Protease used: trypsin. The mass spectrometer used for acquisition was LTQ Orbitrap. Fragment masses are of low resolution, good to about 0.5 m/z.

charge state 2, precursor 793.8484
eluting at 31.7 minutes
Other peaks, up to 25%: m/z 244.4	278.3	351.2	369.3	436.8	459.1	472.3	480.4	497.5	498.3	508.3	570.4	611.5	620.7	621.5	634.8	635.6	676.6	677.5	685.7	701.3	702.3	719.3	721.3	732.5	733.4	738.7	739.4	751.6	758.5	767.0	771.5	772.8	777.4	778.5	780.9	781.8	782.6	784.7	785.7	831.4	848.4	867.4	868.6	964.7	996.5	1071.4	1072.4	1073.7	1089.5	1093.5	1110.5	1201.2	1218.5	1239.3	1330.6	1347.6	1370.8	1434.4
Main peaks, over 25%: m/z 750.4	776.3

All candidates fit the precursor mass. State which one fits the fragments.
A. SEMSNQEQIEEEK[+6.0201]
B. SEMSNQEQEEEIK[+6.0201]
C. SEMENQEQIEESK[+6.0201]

Option: C; peptide: SEMENQEQIEESK[+6.0201]. Count of matched b and y ions: 8 for A, 8 for B and 18 for C.

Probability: 99%
What each peak is: 351.2 is y3-H2O, 498.3 is y4, 611.5 is y5, 685.7 is y11++, 739.4 is y6, 750.4 is y12++, 848.4 is b7, 868.6 is y7, 1072.4 is b9-NH3, 1089.5 is b9, 1093.5 is y9-NH3, 1110.5 is y9, 1218.5 is b10